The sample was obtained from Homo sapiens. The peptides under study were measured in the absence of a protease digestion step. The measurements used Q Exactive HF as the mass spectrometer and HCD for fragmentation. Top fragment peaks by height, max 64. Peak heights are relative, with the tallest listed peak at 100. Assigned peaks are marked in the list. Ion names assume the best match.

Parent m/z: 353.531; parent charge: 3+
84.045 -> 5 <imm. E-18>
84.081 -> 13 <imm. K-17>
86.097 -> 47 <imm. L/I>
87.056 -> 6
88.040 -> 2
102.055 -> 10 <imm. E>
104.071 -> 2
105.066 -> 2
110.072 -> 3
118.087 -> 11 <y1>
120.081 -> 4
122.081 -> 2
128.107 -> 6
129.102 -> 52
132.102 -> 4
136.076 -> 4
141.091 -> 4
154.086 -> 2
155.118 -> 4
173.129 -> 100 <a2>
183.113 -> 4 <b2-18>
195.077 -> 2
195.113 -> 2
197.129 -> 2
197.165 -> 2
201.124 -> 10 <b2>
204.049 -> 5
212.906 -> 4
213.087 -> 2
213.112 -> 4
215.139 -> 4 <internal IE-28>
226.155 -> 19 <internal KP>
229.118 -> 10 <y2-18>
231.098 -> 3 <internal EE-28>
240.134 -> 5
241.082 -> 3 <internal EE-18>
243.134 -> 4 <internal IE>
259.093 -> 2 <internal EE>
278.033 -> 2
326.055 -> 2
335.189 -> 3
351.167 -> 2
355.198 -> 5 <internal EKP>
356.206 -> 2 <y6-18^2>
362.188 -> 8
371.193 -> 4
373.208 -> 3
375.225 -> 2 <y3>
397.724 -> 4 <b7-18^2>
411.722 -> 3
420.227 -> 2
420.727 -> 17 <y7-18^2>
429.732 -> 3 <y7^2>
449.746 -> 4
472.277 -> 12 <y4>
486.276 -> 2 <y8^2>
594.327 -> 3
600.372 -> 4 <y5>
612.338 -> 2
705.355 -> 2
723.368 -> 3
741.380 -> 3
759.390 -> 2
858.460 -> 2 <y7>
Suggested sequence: SIEEKPKEV (99%)
Modifications: none; Explained intensity: 63%; Bond coverage: 6 of 8; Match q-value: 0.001; Protein: Nuclear autoantigenic sperm protein (NASP, P49321); Residues: 269-277; Taxon: Homo sapiens; Measured neutral mass: 1057.571 Da; Residues the ladder does not order: K7-E8